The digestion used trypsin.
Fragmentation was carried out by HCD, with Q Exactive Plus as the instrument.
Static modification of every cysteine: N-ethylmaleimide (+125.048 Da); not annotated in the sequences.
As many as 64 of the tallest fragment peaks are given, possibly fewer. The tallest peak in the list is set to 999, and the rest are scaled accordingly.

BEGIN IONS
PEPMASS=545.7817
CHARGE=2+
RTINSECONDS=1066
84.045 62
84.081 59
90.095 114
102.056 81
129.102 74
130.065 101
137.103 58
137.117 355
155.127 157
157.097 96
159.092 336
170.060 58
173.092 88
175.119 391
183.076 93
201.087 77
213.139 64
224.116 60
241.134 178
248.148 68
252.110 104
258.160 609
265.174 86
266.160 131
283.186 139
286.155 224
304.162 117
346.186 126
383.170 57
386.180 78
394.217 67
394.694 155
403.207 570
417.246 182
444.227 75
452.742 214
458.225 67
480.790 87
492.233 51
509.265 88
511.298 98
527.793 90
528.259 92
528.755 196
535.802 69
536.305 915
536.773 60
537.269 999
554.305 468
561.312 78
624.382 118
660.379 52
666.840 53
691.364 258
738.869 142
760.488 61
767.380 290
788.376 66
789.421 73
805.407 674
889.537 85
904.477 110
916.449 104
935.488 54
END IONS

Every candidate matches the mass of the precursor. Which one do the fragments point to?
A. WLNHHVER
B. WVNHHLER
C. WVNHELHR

Choice B (WVNHHLER). Counting the matched b and y ions gives 5 for A, 12 for B and 10 for C.

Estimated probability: 0.99
Marked peaks: {"84.045": "immonium E-H2O", "102.056": "immonium E", "159.092": "immonium W", "175.119": "y1", "224.116": "internal-NH-CO", "252.110": "internal-NH", "258.160": "a2", "286.155": "b2", "304.162": "y2", "346.186": "y5++", "383.170": "b3-NH3", "394.694": "y6-NH3++", "403.207": "y6++", "417.246": "y3", "444.227": "y7-NH3++", "452.742": "y7++", "536.773": "parent-H2O++", "537.269": "parent-NH3++", "554.305": "y4", "691.364": "y5", "788.376": "y6-NH3", "805.407": "y6", "904.477": "y7", "916.449": "b7"}